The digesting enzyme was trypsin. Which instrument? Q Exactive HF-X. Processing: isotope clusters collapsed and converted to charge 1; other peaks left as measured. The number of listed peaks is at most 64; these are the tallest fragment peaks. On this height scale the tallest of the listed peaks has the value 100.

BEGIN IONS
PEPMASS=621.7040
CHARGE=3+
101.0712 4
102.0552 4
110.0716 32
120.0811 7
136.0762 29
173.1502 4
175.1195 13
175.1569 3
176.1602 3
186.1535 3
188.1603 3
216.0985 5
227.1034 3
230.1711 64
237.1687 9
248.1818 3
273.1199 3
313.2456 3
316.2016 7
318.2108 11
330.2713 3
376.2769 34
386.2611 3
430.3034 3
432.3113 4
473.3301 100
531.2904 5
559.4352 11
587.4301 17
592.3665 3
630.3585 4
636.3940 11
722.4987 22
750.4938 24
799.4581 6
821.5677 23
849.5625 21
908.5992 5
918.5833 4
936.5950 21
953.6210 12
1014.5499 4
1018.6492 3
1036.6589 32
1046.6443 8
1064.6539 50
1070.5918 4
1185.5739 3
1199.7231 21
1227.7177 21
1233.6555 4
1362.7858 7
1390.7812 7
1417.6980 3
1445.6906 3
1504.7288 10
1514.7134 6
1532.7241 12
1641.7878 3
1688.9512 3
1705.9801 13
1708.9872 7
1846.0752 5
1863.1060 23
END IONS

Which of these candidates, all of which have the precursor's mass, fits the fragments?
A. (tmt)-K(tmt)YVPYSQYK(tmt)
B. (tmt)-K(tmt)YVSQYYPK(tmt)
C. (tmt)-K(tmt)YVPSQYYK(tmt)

Option B. b and y ions matched to peaks: 5 for A, 13 for B and 5 for C.

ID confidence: 99%
Peak assignments: 101.07 -> imm. Q | 136.08 -> imm. Y | 216.10 -> SQ internal | 230.17 -> cleaved tag | 237.17 -> y2^2+ | 376.28 -> y1 | 473.33 -> y2 | 559.44 -> a1 | 587.43 -> b1 | 636.39 -> y3 | 722.50 -> a2 | 750.49 -> b2 | 799.46 -> y4 | 821.57 -> a3 | 849.56 -> b3 | 908.60 -> a4 | 918.58 -> b4-H2O | 936.60 -> b4 | 1014.55 -> y6 | 1036.66 -> a5 | 1046.64 -> b5-H2O | 1064.65 -> b5 | 1199.72 -> a6 | 1227.72 -> b6 | 1362.79 -> a7 | 1390.78 -> b7 | 1863.11 -> prec